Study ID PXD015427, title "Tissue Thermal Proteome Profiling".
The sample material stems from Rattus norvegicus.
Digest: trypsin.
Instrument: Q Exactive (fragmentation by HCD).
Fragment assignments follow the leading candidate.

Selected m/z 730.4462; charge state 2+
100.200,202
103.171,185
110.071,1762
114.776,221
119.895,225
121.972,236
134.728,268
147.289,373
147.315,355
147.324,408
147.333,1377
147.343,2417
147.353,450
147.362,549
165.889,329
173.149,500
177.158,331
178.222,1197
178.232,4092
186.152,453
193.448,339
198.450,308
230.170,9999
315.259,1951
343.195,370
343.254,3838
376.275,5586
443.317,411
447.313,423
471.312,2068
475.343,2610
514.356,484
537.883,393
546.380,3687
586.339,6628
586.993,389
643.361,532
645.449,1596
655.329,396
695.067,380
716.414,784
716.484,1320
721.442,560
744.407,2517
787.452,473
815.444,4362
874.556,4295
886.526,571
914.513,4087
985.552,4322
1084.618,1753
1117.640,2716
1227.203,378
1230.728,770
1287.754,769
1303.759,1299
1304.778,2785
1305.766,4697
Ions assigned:
376.275  y1 +K(tmt)
475.343  y2 +V
546.380  y3 +A
645.449  y4 +V
716.484  y5 +A
874.556  y7 +GT
1117.640  y9 +QD
343.254  b1 +(tmt)-L
471.312  b2 +Q
586.339  b3 +D
643.361  b4 +G
744.407  b5 +T
815.444  b6 +A
914.513  b7 +V
985.552  b8 +A
1084.618  b9 +V
315.259  a1
443.317  a2
716.414  a5
787.452  a6
721.442  p-H2O^2
343.195  internal TAVA
230.170  whole tag
Likeliest peptide: (tmt)-LQDGTAVAVK(tmt)
Est. probability: 0.99
Elemental formula: C59[13C]8H116N14[15N]2O19
Monoisotopic mass: 1458.8812 Da
Share of listed intensity explained: 69%
Cleavages seen: 9 of 9
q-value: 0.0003
Protein: AarF domain containing kinase 5 (Adck5, G3V9I7)
Measured neutral mass: 1458.878 Da
Order not fixed by the main ion series: none